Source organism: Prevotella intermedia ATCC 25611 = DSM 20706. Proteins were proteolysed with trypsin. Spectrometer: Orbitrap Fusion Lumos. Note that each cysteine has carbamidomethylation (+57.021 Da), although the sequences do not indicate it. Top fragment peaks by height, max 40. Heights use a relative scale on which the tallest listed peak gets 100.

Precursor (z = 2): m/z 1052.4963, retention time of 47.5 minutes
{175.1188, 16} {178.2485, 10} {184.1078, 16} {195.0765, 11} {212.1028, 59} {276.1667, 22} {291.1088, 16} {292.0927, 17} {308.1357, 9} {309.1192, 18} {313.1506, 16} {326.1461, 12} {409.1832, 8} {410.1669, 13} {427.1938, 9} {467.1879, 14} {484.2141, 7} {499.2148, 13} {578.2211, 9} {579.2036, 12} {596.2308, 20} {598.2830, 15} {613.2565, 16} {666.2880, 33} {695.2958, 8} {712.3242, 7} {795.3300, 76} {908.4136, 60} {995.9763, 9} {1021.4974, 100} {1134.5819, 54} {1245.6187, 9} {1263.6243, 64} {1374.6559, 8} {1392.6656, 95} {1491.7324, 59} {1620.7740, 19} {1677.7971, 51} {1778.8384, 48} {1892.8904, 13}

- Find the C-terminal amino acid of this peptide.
  R = arginine.

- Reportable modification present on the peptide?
  The answer is no.

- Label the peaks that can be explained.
  175.1188 (y1); 184.1078 (a2); 195.0765 (b2-NH3); 212.1028 (b2); 276.1667 (y2); 308.1357 (b3-H2O); 309.1192 (b3-NH3); 313.1506 (int(PNT)); 326.1461 (b3); 409.1832 (b4-H2O); 410.1669 (b4-NH3); 427.1938 (b4); 467.1879 (b5-NH3); 484.2141 (b5); 499.2148 (int(PNTGE)); 596.2308 (b6-NH3); 598.2830 (int(PNTGEV)); 613.2565 (b6); 666.2880 (y5); 695.2958 (b7-NH3); 712.3242 (b7); 795.3300 (y6); 908.4136 (y7); 1021.4974 (y8); 1134.5819 (y9); 1245.6187 (y10-H2O); 1263.6243 (y10); 1374.6559 (y11-H2O); 1392.6656 (y11); 1491.7324 (y12); 1620.7740 (y13); 1677.7971 (y14); 1778.8384 (y15); 1892.8904 (y16)

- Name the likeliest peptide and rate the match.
  1) NPNTGEVEEILIECTETR | 0.99